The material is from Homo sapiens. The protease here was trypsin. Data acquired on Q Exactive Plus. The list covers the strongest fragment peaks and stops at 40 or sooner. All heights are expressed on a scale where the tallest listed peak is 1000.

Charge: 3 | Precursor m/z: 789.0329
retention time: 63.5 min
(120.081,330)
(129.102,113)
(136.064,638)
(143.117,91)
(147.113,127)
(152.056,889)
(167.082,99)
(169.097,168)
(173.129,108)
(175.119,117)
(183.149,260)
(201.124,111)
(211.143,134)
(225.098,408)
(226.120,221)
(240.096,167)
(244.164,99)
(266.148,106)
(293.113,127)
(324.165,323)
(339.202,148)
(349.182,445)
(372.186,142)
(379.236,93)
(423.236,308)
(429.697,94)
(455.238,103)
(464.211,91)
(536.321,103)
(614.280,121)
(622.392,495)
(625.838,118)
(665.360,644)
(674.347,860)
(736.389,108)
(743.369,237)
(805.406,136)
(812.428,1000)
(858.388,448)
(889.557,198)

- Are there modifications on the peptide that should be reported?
  Yes; phosphorylation on S14.

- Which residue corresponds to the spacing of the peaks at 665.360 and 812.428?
  The peaks are 147.068 apart, matching phenylalanine (F) with residue mass 147.068.

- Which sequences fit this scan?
  SHVVLEFPLQQMDS(ph)PLDSSR
Chance of being right: 99%

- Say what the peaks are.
  120.081,immonium F
175.119,y1
183.149,internal PL-CO
211.143,internal PL
225.098,b2
324.165,b3
339.202,internal PLQ
349.182,y3
372.186,y7-H3PO4^2
423.236,b4
429.697,y8-H3PO4^2
455.238,b8^2
464.211,y4
536.321,b5
665.360,b6
674.347,y6
743.369,y7-H3PO4
812.428,b7
858.388,y8-H3PO4

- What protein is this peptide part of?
  Translation initiation factor eIF2B subunit epsilon (EIF2B5, Q13144), residues 597 to 616.

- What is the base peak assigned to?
  Identity of m/z 812.428: b7 - the first 7 residues (SHVVLEF), charge 1+.